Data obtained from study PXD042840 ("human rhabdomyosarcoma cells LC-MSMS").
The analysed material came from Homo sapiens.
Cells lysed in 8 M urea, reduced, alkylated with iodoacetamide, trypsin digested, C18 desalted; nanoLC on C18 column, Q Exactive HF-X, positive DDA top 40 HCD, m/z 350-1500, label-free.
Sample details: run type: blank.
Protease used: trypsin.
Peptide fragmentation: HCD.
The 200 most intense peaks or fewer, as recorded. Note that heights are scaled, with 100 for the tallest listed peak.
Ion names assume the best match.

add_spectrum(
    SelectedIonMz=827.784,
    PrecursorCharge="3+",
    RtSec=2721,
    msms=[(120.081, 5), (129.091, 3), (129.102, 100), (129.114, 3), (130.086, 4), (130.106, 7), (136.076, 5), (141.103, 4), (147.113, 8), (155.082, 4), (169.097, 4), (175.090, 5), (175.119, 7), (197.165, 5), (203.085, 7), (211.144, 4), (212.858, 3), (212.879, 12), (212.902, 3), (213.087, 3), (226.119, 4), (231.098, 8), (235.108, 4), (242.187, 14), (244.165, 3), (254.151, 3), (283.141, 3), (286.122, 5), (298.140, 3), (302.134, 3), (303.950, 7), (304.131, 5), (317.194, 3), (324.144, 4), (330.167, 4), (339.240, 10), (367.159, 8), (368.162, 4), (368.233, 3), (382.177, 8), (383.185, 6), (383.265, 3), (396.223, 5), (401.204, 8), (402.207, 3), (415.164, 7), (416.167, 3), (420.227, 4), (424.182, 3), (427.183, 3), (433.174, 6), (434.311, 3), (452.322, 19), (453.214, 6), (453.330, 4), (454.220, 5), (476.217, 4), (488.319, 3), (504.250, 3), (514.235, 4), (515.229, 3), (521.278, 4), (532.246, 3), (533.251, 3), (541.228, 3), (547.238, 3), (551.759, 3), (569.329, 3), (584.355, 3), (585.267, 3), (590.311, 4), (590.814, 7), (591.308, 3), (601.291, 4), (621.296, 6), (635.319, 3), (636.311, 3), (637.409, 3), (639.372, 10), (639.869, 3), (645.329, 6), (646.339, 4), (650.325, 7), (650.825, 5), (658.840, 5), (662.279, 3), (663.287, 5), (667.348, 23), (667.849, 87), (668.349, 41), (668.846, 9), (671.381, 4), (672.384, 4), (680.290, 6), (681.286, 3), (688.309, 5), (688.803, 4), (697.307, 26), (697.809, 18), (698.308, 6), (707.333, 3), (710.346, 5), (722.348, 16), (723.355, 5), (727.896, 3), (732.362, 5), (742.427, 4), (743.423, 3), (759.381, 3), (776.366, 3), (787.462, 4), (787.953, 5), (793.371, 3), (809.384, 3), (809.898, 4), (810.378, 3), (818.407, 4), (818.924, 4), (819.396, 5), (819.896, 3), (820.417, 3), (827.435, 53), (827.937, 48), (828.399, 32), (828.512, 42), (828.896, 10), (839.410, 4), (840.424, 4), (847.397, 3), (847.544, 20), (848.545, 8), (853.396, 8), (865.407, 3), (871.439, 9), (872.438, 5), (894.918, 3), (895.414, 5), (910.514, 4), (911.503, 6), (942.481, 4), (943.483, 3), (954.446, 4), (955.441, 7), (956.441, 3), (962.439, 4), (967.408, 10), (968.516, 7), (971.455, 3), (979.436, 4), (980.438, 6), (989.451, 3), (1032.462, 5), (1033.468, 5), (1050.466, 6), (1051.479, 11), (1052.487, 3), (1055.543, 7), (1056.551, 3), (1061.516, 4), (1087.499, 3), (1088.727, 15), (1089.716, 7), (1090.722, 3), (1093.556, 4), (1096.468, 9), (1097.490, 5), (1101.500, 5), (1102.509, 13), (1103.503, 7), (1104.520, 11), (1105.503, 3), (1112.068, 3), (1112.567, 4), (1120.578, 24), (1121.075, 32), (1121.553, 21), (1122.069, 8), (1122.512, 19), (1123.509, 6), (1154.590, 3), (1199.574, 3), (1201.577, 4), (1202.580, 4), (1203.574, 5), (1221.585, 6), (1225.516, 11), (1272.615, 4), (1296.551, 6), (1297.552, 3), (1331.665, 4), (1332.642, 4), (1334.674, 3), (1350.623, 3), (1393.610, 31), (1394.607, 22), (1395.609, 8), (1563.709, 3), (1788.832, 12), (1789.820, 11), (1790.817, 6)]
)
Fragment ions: 129.102 = y1-H2O, 130.086 = y1-NH3, 130.106 = y1-H2O+i, 147.113 = y1, 242.187 = b2, 283.141 = int PQG, 298.140 = int PAE, 339.240 = b3, 396.223 = int LPQG, 420.227 = y3, 427.183 = int PAEE, 434.311 = b4-H2O, 452.322 = b4, 453.330 = b4+i, 488.319 = b9²⁺, 504.250 = y4-NH3, 521.278 = y4, 541.228 = int PAEEN, 635.319 = y5, 688.309 = y12-H2O²⁺, 697.307 = y12²⁺, 697.809 = y12²⁺+i, 698.308 = y12²⁺+2i, 722.348 = y6, 723.355 = y6+i, 853.396 = y7, 894.918 = y16²⁺, 895.414 = y16²⁺+i, 1088.727 = b10, 1096.468 = y9, 1112.068 = y20-NH3²⁺, 1112.567 = y20-NH3²⁺+i, 1120.578 = y20²⁺, 1121.075 = y20²⁺+i, 1225.516 = y10, 1296.551 = y11, 1297.552 = y11+i, 1393.610 = y12, 1394.607 = y12+i, 1395.609 = y12+2i, 1563.709 = y14, 1788.832 = y16, 1789.820 = y16+i, 1790.817 = y16+2i
Putative IDs: {"IKPLKLPQGLPAEENMSNTC[+57.0215]LK": 0.99}
Modified residues: carbamidomethylation on C20
Chemical formula: C108H185N29O33S2
Theoretical neutral mass: 2480.3131 Da
Intensity explained: 32%
Bond coverage: 16 of 21
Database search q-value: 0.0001
Neutral mass: 2480.330 Da
Stretches of unproven order: I1-K2, K5-L6, P7-Q8, E14-N15, C20-L21
Another precursor seems to contribute: AYFAVFDGHGGVDAAR/2 at m/z 826.90, with 175.119 = y1, 235.108 = b2, 317.194 = y3, 382.177 = b3, 453.214 = b4, 645.329 = y7, 839.410 = y9, 1101.500 = y11